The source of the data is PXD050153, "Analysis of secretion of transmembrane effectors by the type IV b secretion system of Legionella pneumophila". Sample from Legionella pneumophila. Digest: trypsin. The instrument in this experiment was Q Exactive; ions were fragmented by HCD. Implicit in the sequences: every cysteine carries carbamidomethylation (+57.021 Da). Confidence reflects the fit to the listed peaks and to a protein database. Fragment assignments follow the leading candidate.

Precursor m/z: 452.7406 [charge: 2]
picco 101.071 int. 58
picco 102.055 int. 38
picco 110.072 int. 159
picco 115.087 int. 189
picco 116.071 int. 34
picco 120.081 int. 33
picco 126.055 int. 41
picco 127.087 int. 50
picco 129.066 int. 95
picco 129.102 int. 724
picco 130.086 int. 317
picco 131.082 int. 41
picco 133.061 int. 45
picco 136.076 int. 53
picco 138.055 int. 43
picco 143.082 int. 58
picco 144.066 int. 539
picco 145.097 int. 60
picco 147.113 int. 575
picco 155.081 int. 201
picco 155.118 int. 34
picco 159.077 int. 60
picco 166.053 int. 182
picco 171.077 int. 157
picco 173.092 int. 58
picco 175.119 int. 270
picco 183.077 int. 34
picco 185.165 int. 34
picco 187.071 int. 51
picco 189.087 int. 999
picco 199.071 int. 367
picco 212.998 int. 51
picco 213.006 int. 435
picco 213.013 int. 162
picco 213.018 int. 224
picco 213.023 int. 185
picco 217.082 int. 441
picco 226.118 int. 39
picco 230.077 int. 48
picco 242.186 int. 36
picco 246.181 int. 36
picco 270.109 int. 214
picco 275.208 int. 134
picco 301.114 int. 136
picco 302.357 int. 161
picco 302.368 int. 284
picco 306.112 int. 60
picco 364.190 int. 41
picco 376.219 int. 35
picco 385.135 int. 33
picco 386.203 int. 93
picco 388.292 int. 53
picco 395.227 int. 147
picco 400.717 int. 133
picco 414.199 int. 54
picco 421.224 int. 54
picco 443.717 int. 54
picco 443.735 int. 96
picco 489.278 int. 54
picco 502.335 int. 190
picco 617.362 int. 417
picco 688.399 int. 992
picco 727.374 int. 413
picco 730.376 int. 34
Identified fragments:
| m/z | ion |
|---|---|
| 147.113 | y1 |
| 275.208 | y2 |
| 388.292 | y3 |
| 502.335 | y4 |
| 617.362 | y5 |
| 688.399 | y6 |
| 395.227 | y7^2 |
| 217.082 | b2 |
| 129.102 | y1-18 |
| 130.086 | y1-17 |
| 199.071 | b2-18 |
| 270.109 | b3-18 |
| 385.135 | b4-18 |
| 189.087 | a2 |
| 443.735 | precursor-18^2 |
| 145.097 | int. TA-28 |
| 155.081 | int. TA-18 |
| 159.077 | int. AD-28 |
| 173.092 | int. TA |
| 187.071 | int. AD |
| 230.077 | int. DN |
| 242.186 | int. LK |
| 301.114 | int. ADN |
| 414.199 | int. ADNL |
Shortlist:
- DTADNLKK, 0.99
Calculated monoisotopic mass: 903.4662 Da | Error: +0.5 ppm | Matched intensity: 57% | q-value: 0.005 | Protein: Protein translocase subunit SecY (secY, A0A2S6FBB3) | Position in protein: 338-345 | Organism: Legionella pneumophila | Measured neutral mass: 903.467 Da | Order taken from the database: none